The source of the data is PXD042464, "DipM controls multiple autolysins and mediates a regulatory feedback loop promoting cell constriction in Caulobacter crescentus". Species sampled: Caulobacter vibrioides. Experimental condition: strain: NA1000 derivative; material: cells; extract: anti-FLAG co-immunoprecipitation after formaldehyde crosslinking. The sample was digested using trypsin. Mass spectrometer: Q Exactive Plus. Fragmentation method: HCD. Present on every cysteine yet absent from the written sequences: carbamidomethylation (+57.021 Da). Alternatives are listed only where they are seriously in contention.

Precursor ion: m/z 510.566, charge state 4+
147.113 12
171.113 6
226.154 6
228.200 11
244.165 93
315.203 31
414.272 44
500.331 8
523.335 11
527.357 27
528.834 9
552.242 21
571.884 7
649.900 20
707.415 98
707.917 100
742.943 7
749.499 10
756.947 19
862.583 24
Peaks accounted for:
147.11,y1 +K
244.17,y2 +P
315.20,y3 +A
414.27,y4 +V
527.36,y5 +I
523.34,b5
749.50,b7 +LL
862.58,b8 +I
500.33,b9++ +H
528.83,b10++ +G
649.90,b12++ +LE
707.42,b13++ +D
756.95,b14++ +V
226.15,y2-H2O
171.11,internal GL
707.92,b13++ isotope
Interpretation: VRAPVLLIHGLEDVIVAPK [99%]
Molecular formula: C95H163N25O24; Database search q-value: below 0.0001; Protein match: Acylamino-acid-releasing enzyme (CCNA_03839, A0A0H3CEH6); Protein positions: 599-617; Species: Caulobacter vibrioides; Precursor neutral mass: 2038.235 Da